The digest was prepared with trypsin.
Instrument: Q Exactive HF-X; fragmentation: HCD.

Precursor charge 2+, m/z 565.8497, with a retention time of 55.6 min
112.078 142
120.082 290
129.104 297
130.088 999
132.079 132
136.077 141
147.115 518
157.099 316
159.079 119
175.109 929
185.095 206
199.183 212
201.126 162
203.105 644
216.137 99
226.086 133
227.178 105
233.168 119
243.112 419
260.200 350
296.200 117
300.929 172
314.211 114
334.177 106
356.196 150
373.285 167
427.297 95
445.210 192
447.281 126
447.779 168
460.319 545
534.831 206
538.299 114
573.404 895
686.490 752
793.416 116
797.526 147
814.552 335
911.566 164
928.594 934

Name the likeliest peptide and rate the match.
1) TTNQILSLLK (confidence 0.99)

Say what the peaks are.
129.104 (y1-H2O), 130.088 (y1-NH3), 147.115 (y1), 175.109 (a2), 185.095 (b2-H2O), 199.183 (int(IL-CO)), 201.126 (int(LS)), 203.105 (b2), 227.178 (int(IL)), 243.112 (int(NQ)), 260.200 (y2), 296.200 (int(ILS-H2O)), 314.211 (int(ILS)), 356.196 (int(NQI)), 373.285 (y3), 427.297 (int(ILSL)), 445.210 (b4), 460.319 (y4), 573.404 (y5), 686.490 (y6), 797.526 (y7-NH3), 814.552 (y7), 911.566 (y8-NH3), 928.594 (y8)